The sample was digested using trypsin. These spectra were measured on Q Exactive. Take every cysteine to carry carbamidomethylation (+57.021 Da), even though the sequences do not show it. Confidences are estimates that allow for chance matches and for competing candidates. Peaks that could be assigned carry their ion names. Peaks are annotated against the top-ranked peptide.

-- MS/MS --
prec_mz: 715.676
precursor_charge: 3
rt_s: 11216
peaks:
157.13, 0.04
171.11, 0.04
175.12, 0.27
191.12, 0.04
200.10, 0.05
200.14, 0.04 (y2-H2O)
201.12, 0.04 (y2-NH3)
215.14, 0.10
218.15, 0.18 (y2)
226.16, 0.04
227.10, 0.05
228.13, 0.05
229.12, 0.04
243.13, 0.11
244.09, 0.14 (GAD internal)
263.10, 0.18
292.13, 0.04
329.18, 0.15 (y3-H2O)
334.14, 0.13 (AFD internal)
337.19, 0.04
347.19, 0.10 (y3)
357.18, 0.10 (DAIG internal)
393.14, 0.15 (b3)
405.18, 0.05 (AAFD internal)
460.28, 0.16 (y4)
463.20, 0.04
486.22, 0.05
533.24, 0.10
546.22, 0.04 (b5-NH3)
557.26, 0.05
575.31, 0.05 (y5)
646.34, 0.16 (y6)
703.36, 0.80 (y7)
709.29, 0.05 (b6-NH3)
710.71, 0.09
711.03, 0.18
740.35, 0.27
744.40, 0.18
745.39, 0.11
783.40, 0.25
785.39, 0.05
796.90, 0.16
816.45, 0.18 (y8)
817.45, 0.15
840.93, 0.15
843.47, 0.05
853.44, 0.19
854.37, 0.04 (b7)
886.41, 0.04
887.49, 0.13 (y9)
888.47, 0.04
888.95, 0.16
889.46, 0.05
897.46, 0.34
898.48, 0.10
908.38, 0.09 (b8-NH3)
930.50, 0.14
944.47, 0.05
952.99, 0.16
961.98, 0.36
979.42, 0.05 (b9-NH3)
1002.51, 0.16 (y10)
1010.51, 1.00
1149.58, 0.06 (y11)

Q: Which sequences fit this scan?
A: YDNLGYQAAFDAIGADLEAK
Posterior probability: 99%

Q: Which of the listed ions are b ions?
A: b3 and b7.

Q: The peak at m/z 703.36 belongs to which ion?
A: Ion y7 is the peak at m/z 703.36: the last 7 residues (GADLEAK), charge 1+.